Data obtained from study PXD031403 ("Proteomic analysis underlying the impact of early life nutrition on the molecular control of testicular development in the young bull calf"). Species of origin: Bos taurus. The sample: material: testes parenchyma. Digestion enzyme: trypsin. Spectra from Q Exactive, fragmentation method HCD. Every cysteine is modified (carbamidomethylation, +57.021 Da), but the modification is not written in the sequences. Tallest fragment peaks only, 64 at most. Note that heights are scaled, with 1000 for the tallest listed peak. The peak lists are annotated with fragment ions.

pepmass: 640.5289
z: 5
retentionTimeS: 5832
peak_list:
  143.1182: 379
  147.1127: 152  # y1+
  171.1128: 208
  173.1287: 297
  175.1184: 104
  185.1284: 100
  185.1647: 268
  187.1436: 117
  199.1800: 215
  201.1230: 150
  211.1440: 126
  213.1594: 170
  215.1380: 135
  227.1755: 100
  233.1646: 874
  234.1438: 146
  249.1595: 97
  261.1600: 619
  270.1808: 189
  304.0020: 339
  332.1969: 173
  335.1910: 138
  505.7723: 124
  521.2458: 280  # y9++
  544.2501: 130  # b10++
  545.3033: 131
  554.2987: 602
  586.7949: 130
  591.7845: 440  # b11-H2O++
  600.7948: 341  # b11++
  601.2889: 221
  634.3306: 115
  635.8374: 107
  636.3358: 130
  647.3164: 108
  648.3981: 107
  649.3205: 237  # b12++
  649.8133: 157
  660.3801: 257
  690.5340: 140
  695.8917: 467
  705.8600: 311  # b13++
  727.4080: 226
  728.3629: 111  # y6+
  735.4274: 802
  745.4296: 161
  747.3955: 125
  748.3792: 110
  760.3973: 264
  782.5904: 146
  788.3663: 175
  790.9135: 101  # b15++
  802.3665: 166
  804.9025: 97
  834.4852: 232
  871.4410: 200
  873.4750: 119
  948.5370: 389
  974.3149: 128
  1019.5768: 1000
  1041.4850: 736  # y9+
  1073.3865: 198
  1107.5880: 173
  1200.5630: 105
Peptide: SHQDNHPLASLPLLGYSLTIPSESEDIHK
Confidence: fairly confident, 90%
Chemical formula: C141H220N38O47; Precursor error: +2.8 ppm; Explained intensity: 18%; Bonds covered: 8 of 28; From protein: FERM, ARHGEF and pleckstrin domain-containing protein 1 (FARP1, A0ABI0P3S2); Precursor neutral mass: 3197.608 Da; Residues whose order the peaks leave open: S1-S10, L14-G15, Y16-I20, P21-E23, S24-H28
Another precursor seems to contribute: FLANVSTVLTSK (2+, m/z 640.37): y2+ 234.1438, b2+ 261.1600, b3+ 332.1969, y3+ 335.1910, y7+ 735.4274, y9+ 948.5370, y10+ 1019.5768